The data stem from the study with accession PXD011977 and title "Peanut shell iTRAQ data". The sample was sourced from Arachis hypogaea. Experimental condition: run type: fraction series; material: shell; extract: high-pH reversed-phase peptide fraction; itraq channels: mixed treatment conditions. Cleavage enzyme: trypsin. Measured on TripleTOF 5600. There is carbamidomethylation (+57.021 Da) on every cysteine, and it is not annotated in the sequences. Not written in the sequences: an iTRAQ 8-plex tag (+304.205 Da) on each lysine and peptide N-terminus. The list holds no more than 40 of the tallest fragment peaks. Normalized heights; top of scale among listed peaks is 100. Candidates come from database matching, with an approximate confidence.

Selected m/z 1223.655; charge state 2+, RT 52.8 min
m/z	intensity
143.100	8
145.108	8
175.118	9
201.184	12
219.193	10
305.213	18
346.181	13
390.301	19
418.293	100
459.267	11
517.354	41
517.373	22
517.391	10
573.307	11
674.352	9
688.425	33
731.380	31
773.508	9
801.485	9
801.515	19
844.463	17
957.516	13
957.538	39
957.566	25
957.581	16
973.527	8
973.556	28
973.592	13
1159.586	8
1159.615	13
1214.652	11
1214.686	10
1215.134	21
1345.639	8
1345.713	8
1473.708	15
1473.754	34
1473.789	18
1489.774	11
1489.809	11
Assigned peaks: 175.118 (y1) | 305.213 (whole tag) | 346.181 (y3) | 390.301 (a1) | 418.293 (b1) | 459.267 (y4) | 517.373 (b2) | 573.307 (y5) | 674.352 (y6) | 688.425 (b4) | 731.380 (y7) | 801.515 (b5) | 844.463 (y8) | 957.538 (y9) | 973.556 (b7) | 1159.615 (y11) | 1214.652 (prec-H2O++) | 1215.134 (prec-NH3++) | 1345.713 (y12) | 1473.754 (y13) | 1489.774 (b11)
First choice: IVGNIGDQWSDILGTNIGNR (confident, 99%)
Mods: only the fixed ones | Calculated mass: 2445.2919 Da | Matched intensity: 66% | Cleavages seen: 15 of 19 | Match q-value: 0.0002